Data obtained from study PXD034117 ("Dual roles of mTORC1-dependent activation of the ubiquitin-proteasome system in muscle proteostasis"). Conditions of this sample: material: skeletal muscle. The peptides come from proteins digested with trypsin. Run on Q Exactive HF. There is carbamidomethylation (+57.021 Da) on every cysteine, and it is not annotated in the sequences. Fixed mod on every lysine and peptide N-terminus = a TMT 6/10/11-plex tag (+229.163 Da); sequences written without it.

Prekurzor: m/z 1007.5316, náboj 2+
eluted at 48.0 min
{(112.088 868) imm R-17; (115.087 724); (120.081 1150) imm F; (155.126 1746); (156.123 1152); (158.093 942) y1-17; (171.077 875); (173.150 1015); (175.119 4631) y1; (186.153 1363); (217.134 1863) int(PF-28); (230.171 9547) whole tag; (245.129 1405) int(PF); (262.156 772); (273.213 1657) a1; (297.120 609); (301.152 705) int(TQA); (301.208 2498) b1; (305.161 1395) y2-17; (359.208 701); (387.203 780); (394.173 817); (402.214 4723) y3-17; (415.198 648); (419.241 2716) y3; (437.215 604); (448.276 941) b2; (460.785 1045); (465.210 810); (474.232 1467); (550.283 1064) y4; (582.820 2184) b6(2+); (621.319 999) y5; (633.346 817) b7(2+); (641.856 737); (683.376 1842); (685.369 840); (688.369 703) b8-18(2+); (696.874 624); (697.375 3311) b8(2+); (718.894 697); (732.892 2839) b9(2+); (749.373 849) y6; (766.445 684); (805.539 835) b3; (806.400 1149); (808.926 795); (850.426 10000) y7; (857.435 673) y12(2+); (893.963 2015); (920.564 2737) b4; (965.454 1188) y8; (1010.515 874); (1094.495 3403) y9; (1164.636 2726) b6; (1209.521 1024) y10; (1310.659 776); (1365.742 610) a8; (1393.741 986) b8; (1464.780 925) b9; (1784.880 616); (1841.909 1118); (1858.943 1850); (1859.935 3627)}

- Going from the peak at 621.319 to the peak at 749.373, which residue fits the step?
  A gap of 128.054 fits glutamine (Q), residue mass 128.059.

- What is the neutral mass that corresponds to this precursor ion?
  2013.049 Da, obtained as 2 × (m/z − 1.00728).

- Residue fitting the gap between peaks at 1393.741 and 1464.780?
  The spacing of 71.039 matches alanine (A), whose residue mass is 71.037.

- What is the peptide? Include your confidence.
  1) AFKDEDTQAMPFR (99%)

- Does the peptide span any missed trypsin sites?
  1, located after K3.

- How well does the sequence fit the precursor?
  By calculation the m/z is 1007.5270, which means an error of +4.5 ppm.

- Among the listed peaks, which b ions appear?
  b1, b2, b3, b4, b6, b7, b8 and b9.